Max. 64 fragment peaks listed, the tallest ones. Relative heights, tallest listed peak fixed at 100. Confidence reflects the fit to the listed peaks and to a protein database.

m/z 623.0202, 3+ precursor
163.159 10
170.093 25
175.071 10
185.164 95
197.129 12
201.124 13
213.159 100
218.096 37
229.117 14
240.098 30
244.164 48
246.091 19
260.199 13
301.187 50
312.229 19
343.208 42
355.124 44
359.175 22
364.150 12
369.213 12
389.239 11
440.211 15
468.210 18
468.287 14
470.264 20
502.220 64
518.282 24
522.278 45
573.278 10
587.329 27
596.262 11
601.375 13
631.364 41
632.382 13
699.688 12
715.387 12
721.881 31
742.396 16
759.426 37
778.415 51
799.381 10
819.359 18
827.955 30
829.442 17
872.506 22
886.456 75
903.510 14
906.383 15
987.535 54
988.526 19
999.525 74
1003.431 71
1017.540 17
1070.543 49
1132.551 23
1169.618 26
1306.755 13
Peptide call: VLVLSSVVAGESQKPEPK (90%)
Modified residues: none
Molecular formula: C83H143N21O27
Precursor error: -4.0 ppm
Explained intensity: 33%
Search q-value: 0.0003
Source protein: Fragile X messenger ribonucleoprotein 1 (Fmr1, A0A8C2M1X4)
Residues: 376-393
Protein's organism: Cricetulus griseus
Precursor neutral mass: 1866.039 Da
Residues whose order the peaks leave open: V1-L2, S5-V7, G10-K14, P15-E16, P17-K18
Ions assigned:
a2	185.164
b2	213.159
y2	244.164
b3	312.229
y4	470.264
y14++	721.881
y15++	778.415
y16++	827.955
y9	999.525
y10	1070.543
y11	1169.618

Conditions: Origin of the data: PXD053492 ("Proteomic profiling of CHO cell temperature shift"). This one is from Cricetulus griseus. Recorded for this sample: strain: CHO-K1 (monoclonal antibody producing); material: cells; medium: SFM-II; treatment: temperature shift to 31 °C. The protease here was trypsin. Mass spectrometer Orbitrap Eclipse, fragmentation HCD.